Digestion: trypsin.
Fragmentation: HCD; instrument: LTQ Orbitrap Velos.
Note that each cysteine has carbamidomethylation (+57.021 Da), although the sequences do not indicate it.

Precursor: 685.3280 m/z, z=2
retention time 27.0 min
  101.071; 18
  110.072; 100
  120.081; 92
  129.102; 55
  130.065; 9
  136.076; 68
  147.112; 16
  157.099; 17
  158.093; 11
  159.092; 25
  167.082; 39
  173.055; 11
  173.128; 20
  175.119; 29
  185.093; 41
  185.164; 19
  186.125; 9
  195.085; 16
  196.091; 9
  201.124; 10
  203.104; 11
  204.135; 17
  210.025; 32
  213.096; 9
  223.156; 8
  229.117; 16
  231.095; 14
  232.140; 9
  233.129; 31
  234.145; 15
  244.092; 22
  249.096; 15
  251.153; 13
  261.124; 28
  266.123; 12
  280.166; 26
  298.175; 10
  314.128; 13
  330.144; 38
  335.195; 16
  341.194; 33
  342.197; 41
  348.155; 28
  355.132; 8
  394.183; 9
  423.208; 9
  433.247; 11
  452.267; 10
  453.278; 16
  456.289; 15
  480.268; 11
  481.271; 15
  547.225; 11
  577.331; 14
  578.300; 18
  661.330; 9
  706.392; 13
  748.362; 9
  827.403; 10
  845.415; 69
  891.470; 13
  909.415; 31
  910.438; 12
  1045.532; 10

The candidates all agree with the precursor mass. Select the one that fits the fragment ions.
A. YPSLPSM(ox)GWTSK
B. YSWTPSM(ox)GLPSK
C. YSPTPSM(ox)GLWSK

A, namely YPSLPSM(ox)GWTSK.

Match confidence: firm
Annotation: 129.102: y1-H2O, 136.076: immonium Y, 147.112: y1, 159.092: immonium W, 233.129: a2, 234.145: y2, 261.124: b2, 280.166: int. PSL-H2O, 298.175: int. PSL, 330.144: b3-H2O, 335.195: y3, 348.155: b3, 578.300: y5, 661.330: y6-CH4SO, 748.362: y7-CH4SO, 845.415: y8-CH4SO, 909.415: y8, 1045.532: y10-CH4SO